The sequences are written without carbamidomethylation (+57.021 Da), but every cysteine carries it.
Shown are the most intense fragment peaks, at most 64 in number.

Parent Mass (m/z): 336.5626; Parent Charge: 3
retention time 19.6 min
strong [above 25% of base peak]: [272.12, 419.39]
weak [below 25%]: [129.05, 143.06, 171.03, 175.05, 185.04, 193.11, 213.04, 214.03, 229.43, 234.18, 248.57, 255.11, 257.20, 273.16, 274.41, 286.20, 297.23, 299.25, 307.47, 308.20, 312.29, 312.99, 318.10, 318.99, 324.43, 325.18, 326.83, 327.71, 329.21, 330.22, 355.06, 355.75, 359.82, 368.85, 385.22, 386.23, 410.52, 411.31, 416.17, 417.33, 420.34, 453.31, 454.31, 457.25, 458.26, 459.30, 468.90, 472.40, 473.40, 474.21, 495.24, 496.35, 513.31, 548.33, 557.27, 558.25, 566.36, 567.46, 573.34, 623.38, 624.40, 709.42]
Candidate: AVKPVKLPR (99%)
Bonds covered: 7 of 8; Source protein: Probable peptidyl-prolyl cis-trans isomerase B (ppiB, P9WHW1); Protein positions: 122-130; Species: Mycobacterium tuberculosis
Annotated peaks: a2 143.06; b2 171.03; y1 175.05; y4++ 257.20; y2 272.12; y6++ 355.06; b7-H2O++ 359.82; b7++ 368.85; y3 385.22; y3 M+1 386.23; y7++ 419.39; y8++ 468.90; b5 495.24; b5 M+1 496.35; y4 513.31; b6 623.38; b6 M+1 624.40; y6 709.42

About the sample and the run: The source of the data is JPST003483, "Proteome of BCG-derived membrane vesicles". Sample: Mycobacterium tuberculosis variant bovis BCG. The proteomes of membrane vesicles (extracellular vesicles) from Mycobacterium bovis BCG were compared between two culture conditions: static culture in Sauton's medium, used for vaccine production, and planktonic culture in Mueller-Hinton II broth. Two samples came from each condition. Conditions of this sample: strain: BCG; material: membrane vesicles; extract: SDS-PAGE in-gel tryptic digest. The protease here was trypsin. MS used: LTQ Orbitrap Velos Pro. Fragment masses are of low resolution, good to about 0.5 m/z.